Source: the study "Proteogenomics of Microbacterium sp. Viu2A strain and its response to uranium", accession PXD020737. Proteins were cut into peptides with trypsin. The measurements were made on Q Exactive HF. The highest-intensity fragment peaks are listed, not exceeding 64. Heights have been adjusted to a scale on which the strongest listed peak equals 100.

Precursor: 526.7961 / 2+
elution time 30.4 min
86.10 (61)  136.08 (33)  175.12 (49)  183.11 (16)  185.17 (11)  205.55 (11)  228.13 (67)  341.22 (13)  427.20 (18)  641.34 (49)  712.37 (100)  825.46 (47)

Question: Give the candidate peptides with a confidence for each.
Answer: GAVIAITHDR
Posterior probability: 99%
Also possible: none close

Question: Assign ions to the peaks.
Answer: 175.12 [y1] | 427.20 [y3] | 641.34 [y5] | 712.37 [y6] | 825.46 [y7] | 228.13 [b3] | 341.22 [b4] | 86.10 [immonium L/I]

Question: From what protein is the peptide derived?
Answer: Energy-dependent translational throttle protein EttA (ettA, A0A4Y3QMI6, Microbacterium testaceum), residues 208 to 217; the same sequence is also encoded elsewhere (other genes: 1).

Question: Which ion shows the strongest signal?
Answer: That's y6 at m/z 712.37, in other words the last 6 residues (AITHDR), charge 1+.

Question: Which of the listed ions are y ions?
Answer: y1, y3, y5, y6 and y7.